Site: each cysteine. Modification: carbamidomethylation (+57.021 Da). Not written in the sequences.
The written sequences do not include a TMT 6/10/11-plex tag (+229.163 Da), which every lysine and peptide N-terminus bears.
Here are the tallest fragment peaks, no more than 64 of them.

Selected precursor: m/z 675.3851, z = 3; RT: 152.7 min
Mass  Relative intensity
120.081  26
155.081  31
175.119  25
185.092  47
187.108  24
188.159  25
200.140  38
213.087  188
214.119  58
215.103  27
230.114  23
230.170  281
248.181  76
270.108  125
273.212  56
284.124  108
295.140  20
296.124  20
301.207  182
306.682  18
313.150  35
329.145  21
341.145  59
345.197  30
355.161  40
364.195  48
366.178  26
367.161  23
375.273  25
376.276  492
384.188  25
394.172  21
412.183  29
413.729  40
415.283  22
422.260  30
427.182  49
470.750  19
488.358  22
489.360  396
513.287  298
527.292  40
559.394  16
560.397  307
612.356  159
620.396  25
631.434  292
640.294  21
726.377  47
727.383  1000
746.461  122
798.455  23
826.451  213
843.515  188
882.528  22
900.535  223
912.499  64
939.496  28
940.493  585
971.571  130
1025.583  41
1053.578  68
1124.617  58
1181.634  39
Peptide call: APDVDVNIAGPDAALK
P(correct): 0.99
PTMs: only the fixed ones | Chemical formula: C84[13C]8H152N20[15N]2O28 | Calculated mass: 2023.1356 Da | Precursor mass error: -1.0 ppm | Explained intensity: 88% | Bonds covered: 14 of 15 | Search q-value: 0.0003 | Protein: Neuroblast differentiation-associated protein AHNAK (AHNAK, Q09666) | Protein positions: 5057-5072 | Species: Homo sapiens
What each peak is: y1 at 376.276 | y2 at 489.360 | y3 at 560.397 | y4 at 631.434 | y5 at 746.461 | y6 at 843.515 | y6++ at 422.260 | y7 at 900.535 | y8 at 971.571 | b1 at 301.207 | b3 at 513.287 | b4 at 612.356 | b5 at 727.383 | b6 at 826.451 | b7 at 940.493 | b8 at 1053.578 | b9 at 1124.617 | b10 at 1181.634 | y7-H2O at 882.528 | a1 at 273.212 | a6 at 798.455 | a7 at 912.499 | a8 at 1025.583 | int. GP at 155.081 | int. PD-CO at 185.092 | int. DV-CO at 187.108 | int. PD at 213.087 | int. VN at 214.119 | int. DV at 215.103 | int. GPD at 270.108 | int. PDA at 284.124 | int. DVN at 329.145 | int. AGPD at 341.145 | int. PDAA at 355.161 | int. PDVD at 427.182 | int. PDVDVN at 640.294 | cleaved tag at 230.170

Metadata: The sample under study is from Homo sapiens. The sample: material: lung tissue; clinical group: never-smoker lung adenocarcinoma without EGFR or ALK alteration; extract: tryptic peptides, high-pH reversed-phase fraction, global proteome; fraction: 8. The protease here was trypsin. Acquisition: HCD on Q Exactive.